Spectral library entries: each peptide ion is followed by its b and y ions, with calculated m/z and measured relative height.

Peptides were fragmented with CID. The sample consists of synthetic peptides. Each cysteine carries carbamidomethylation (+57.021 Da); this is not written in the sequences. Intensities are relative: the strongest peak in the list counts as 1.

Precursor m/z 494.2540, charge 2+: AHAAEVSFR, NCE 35
	175.119:0.007 = y1
	176.092:0.001 = b4^2
	209.103:0.492 = b2
	254.648:0.001 = y4^2
	280.140:0.245 = b3
	290.148:0.001 = b6^2
	322.187:0.026 = y2
	351.178:0.055 = b4
	409.219:0.065 = y3
	458.735:0.277 = y8^2
	480.220:0.109 = b5
	508.288:0.111 = y4
	579.289:0.040 = b6
	637.330:0.132 = y5
	666.321:0.012 = b7
	708.367:0.388 = y6
	779.405:1.000 = y7
	813.389:0.010 = b8

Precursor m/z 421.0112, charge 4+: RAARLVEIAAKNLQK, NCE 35
	138.089:0.004 = y2^2
	147.113:0.090 = y1
	190.127:0.001 = b5^3
	223.150:0.003 = b6^3
	228.146:0.068 = b2
	234.482:0.024 = y6^3
	251.653:0.012 = y4^2
	258.161:0.055 = y7^3
	266.164:0.003 = b7^3
	275.171:0.029 = y2
	284.688:0.010 = b5^2
	295.855:0.003 = y8^3
	299.183:0.008 = b3
	315.700:0.070 = y5^2
	327.538:0.006 = b9^3
	334.222:0.044 = b6^2
	338.870:0.013 = y9^3
	351.217:0.087 = b10^3
	351.219:0.087 = y6^2
	386.737:0.065 = y7^2
	388.255:0.136 = y3
	393.916:0.040 = b11^3
	398.743:0.828 = b7^2
	431.930:0.114 = b12^3
	443.279:0.237 = y8^2
	455.284:0.417 = b4
	455.285:0.417 = b8^2
	461.621:0.017 = y12^3
	469.625:0.197 = b13^3
	485.300:0.069 = y13^3
	490.804:0.635 = b9^2
	502.298:0.431 = y4
	508.979:0.026 = y14^3
	526.322:1.000 = b10^2
	557.335:0.026 = y10^2
	568.368:0.006 = b5
	590.370:0.307 = b11^2
	630.393:0.092 = y5
	647.391:0.066 = b12^2
	667.436:0.013 = b6
	691.928:0.001 = y12^2
	701.430:0.098 = y6
	703.933:0.121 = b13^2
	727.446:0.001 = y13^2
	762.965:0.001 = y14^2
	772.468:0.025 = y7
	796.479:0.002 = b7
	885.552:0.001 = y8
	909.563:0.001 = b8
	980.600:0.002 = b9
	1014.594:0.001 = y9

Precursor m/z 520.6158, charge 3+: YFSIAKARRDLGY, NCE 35
	182.081:0.018 = y1
	239.103:0.017 = y2
	311.139:0.339 = b2
	312.161:0.055 = y5^2
	352.187:0.022 = y3
	355.697:0.003 = b6^2
	390.212:0.006 = y6^2
	391.216:0.004 = b7^2
	398.171:0.083 = b3
	425.730:0.025 = y7^2
	489.778:0.077 = y8^2
	547.317:0.014 = b9^2
	581.838:0.433 = y10^2
	582.292:0.257 = b5
	604.830:0.067 = b10^2
	661.372:0.008 = b11^2
	689.883:0.198 = b12^2
	698.888:1.000 = y12^2
	710.387:0.003 = b6
	779.416:0.002 = y6
	781.424:0.003 = b7
	850.453:0.001 = y7
	1049.585:0.001 = y9

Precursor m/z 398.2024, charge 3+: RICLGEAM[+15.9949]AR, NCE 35
	175.119:0.044 = y1
	197.099:0.014 = y3^2
	215.615:0.049 = b3^2
	232.618:0.215 = y4^2
	246.156:0.163 = y2
	270.192:0.044 = b2
	272.157:0.240 = b4^2
	297.139:0.255 = y5^2
	300.668:1.000 = b5^2
	325.650:0.237 = y6^2
	365.189:0.470 = b6^2
	382.192:0.098 = y7^2
	393.191:0.295 = y3
	400.708:0.002 = b7^2
	430.223:0.450 = b3
	462.207:0.022 = y8^2
	464.229:0.750 = y4
	474.225:0.226 = b8^2
	509.744:0.053 = b9^2
	518.749:0.017 = y9^2
	543.307:0.377 = b4
	593.271:0.366 = y5
	600.329:0.490 = b5
	650.293:0.239 = y6
	729.371:0.163 = b6
	763.377:0.010 = y7
	800.408:0.011 = b7
	947.444:0.001 = b8

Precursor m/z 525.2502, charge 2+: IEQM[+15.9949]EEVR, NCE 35
	175.119:0.124 = y1
	243.134:0.315 = b2
	274.187:0.306 = y2
	340.158:0.022 = y5^2
	371.193:0.104 = b3
	403.230:0.154 = y3
	404.187:0.852 = y6^2
	468.708:0.199 = y7^2
	518.228:0.046 = b4
	532.273:0.182 = y4
	647.271:0.052 = b5
	679.308:0.355 = y5
	776.313:0.110 = b6
	807.367:1.000 = y6
	875.382:0.114 = b7
	936.409:0.128 = y7

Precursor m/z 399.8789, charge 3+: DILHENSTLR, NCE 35
	175.119:0.029 = y1
	195.129:0.003 = y3^2
	229.118:0.241 = b2
	238.645:0.006 = y4^2
	240.134:0.001 = b4^2
	288.203:0.022 = y2
	295.666:0.002 = y5^2
	342.202:0.013 = b3
	360.188:0.008 = y6^2
	361.677:0.031 = b6^2
	389.251:0.048 = y3
	405.193:0.003 = b7^2
	428.717:0.046 = y7^2
	455.717:0.006 = b8^2
	476.283:0.294 = y4
	479.261:0.006 = b4
	485.259:1.000 = y8^2
	541.801:0.010 = y9^2
	590.326:0.003 = y5
	608.304:0.002 = b5
	719.368:0.009 = y6
	722.347:0.006 = b6
	809.379:0.002 = b7